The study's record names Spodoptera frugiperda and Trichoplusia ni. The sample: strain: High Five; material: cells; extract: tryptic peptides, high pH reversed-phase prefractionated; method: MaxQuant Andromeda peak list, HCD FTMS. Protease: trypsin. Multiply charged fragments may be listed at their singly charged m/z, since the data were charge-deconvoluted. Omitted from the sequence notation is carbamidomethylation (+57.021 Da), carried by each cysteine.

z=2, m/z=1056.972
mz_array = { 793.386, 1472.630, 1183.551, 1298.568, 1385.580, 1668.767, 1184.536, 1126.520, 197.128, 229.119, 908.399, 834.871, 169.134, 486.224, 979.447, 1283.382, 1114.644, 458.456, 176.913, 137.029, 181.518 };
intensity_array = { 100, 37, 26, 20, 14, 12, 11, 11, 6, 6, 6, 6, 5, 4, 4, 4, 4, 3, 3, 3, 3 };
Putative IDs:
  LDSEPVSSN[Deamidated]GFADPFTGESR 98%
Molecular formula: C90H133N23O36; Monoisotopic mass: 2111.9284 Da; Share of listed intensity explained: 89%; Backbone bonds with an ion: 10 of 19; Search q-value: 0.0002; Protein: Phospholipase A-2-activating protein (LOC113502317, A0A7E5WG13); Protein positions: 453-472; Protein's organism: Trichoplusia ni; Residues whose order the peaks leave open: L1-D2, S3-E4, P5-V6, P14-R20
Peak annotations: internal PV-CO = 169.13, internal PV = 197.13, b2 = 229.12, internal PVSSN[Deamidated] = 486.22, y7 = 793.39, y16++ = 834.87, y8 = 908.40, y9 = 979.45, y10 = 1126.52, y11 = 1183.55, y12 = 1298.57, y13 = 1385.58, y14 = 1472.63, y16 = 1668.77